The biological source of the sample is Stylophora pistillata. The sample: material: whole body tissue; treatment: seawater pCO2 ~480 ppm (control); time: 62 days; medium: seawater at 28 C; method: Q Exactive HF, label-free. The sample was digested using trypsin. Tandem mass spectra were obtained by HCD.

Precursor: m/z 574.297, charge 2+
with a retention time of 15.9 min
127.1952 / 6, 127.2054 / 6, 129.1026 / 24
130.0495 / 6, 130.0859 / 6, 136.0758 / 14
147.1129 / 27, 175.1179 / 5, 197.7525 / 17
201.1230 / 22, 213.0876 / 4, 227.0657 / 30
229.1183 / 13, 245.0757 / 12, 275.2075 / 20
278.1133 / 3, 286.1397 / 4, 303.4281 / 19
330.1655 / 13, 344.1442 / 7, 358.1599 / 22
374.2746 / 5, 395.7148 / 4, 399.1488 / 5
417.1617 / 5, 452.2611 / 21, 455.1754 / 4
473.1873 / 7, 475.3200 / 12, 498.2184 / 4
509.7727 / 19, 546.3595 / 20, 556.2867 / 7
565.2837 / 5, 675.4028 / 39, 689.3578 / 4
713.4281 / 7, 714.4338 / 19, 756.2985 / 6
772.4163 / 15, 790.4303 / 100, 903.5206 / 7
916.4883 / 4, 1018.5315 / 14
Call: [Acetyl]-SDLDEATVKK 99%
Modified residues: acetylation on the N-terminus | Calculated mass: 1146.5768 Da | Matched intensity: 79% | Cleavages seen: 9 of 9 | Protein: Heterogeneous nuclear ribonucleoprotein U-like protein 1 (Hnrnpul1, A0A2B4S4D9) | Position in protein: 2-11 | Species: Stylophora pistillata | Neutral mass: 1146.579 Da | Residues the ladder does not order: none
Fragment ions: 147.1129 y1 | 275.2075 y2 | 374.2746 y3 | 475.3200 y4 | 546.3595 y5 | 675.4028 y6 | 790.4303 y7 | 395.7148 y7++ | 903.5206 y8 | 452.2611 y8++ | 1018.5315 y9 | 509.7727 y9++ | 130.0495 b1 | 245.0757 b2 | 358.1599 b3 | 473.1873 b4 | 129.1026 y1-H2O | 130.0859 y1-NH3 | 772.4163 y7-H2O | 227.0657 b2-H2O | 455.1754 b4-H2O | 756.2985 b7-H2O | 330.1655 a3 | 565.2837 parent-H2O++ | 201.1230 int. TV | 229.1183 int. DL | 344.1442 int. DLD | 417.1617 int. DEAT